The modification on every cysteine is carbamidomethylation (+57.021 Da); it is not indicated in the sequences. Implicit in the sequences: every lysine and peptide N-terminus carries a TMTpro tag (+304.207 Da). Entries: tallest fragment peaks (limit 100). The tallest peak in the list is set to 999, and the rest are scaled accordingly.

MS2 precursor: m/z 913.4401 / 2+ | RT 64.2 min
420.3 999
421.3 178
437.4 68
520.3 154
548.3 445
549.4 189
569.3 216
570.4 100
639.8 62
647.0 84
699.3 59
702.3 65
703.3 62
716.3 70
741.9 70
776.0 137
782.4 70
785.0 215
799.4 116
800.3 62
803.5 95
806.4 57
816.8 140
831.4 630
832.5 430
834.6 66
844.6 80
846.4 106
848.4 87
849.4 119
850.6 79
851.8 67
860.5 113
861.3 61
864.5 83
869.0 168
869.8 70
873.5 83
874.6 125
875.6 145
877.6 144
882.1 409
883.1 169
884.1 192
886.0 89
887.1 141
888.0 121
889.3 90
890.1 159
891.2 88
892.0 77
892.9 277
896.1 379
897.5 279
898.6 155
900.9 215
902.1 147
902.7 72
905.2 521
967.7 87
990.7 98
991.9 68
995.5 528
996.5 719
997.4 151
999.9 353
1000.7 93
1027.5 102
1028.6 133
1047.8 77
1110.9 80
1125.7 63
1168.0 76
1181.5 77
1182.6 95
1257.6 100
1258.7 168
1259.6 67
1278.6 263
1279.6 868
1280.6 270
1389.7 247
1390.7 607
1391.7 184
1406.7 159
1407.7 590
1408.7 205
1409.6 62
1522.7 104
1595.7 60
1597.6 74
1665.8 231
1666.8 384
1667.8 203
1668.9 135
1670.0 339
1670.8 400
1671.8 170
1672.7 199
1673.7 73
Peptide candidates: {"DQPGEPVTEFSCR": "very high, 99%"}
Mods: only the fixed ones
Calculated monoisotopic mass: 1824.8637 Da
Error: +1.1 ppm
Bond coverage: 7 of 12
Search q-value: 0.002
Protein: Chondroitin sulfate proteoglycan 4 (Cspg4, Q00657)
Position in protein: 608-620
Species: Rattus norvegicus
Neutral mass: 1824.866 Da
Marked peaks: b1 (420.3), b1 isotope (421.3), a2 (520.3), b2 (548.3), b2 isotope (549.4), y4 (569.3), y4 isotope (570.4), y11++ (639.8), b4 (702.3), y6-NH3 (782.4), y6 (799.4), y6 isotope (800.3), a5 (803.5), b5 (831.4), b5 isotope (832.5), y8 (995.5), b7 (1027.5), y10 (1181.5), b9 (1257.6), y11 (1278.6), y12-NH3 (1389.7), y12 (1406.7)

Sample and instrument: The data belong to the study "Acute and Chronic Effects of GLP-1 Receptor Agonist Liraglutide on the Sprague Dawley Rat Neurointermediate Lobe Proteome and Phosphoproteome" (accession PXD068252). Biological source: Rattus norvegicus. Proteolysis: trypsin. Acquisition: CID on Orbitrap Fusion Lumos. Expect fragment mass errors of up to 0.5 m/z.